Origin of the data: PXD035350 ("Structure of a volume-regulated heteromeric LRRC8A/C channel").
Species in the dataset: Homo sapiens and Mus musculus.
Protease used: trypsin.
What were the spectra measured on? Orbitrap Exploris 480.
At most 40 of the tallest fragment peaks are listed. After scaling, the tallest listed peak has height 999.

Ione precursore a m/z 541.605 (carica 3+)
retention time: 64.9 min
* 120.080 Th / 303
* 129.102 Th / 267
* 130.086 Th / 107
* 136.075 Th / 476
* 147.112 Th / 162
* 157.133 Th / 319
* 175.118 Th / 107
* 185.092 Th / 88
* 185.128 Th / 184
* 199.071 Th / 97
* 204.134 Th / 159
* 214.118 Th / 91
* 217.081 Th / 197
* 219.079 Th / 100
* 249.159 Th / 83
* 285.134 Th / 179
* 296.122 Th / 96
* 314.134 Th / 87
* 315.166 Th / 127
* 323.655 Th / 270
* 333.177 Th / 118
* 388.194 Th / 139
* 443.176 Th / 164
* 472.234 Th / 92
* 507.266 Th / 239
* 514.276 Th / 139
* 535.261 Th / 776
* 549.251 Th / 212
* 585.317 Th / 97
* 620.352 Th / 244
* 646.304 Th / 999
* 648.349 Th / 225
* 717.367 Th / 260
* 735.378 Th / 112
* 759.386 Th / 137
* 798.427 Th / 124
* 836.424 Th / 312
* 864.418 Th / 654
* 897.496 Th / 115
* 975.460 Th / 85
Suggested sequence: RSSGFISELPSEEGK (confidence 0.99)
Matched intensity: 76%; Species: Homo sapiens; Observed mass: 1621.793 Da; Order taken from the database: R1-G4, S11-E12
Assignments: 147.112 y1, 204.134 y2, 333.177 y3, 549.251 y5, 646.304 y6, 323.655 y6²⁺, 759.386 y7, 975.460 y9, 388.194 b4, 535.261 b5, 648.349 b6, 735.378 b7, 864.418 b8, 129.102 y1-H2O, 130.086 y1-NH3, 315.166 y3-H2O, 717.367 b7-H2O, 507.266 a5, 620.352 a6, 836.424 a8, 185.092 PS internal, 199.071 SE-H2O internal, 217.081 SE internal, 296.122 PSE-H2O internal, 314.134 PSE internal, 443.176 PSEE internal, 120.080 Imm-F
Likely also present: AIVNVIGMHK (2+), giving 185.128 b2, 472.234 y4, 585.317 y5, 798.427 y7, 897.496 y8